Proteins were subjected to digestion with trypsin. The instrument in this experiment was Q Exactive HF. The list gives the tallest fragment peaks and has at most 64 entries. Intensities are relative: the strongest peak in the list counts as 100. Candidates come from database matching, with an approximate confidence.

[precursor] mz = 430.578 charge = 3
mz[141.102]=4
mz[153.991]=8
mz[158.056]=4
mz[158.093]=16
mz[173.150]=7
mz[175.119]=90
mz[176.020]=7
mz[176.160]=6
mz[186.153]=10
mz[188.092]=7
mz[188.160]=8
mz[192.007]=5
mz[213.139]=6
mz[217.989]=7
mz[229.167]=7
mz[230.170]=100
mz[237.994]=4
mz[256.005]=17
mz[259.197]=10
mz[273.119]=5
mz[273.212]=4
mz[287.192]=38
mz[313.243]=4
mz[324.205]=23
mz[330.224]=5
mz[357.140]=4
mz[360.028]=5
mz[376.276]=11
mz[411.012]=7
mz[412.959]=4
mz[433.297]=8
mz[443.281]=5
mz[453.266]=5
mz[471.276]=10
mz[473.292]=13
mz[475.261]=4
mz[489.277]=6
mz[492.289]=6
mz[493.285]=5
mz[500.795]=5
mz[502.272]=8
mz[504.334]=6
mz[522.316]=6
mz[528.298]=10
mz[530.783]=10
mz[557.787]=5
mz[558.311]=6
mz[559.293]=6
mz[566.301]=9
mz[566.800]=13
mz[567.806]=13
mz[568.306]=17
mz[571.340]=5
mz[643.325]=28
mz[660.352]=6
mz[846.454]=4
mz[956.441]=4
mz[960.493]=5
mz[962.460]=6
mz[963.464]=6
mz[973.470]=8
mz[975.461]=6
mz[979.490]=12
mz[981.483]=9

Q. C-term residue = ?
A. R (arginine).

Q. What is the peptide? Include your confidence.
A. [+229.1629]-GPSGDK[+229.1629]DR
Reliability: 0.99
Could also be: nothing close

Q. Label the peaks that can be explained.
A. y1-17 = 158.093, y1 = 175.119, intact tag = 230.170, a1 = 259.197, y2-17 = 273.119, b1 = 287.192, y3^2+ = 324.205, int(PSGD) = 357.140, a3 = 443.281, b3-18 = 453.266, b3 = 471.276, b6^2+ = 500.795, y7^2+ = 502.272, b4 = 528.298, b7^2+ = 558.311, b5 = 643.325

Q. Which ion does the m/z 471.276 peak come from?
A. Ion b3 is the peak at m/z 471.276: the first 3 residues (GPS), charge 1+.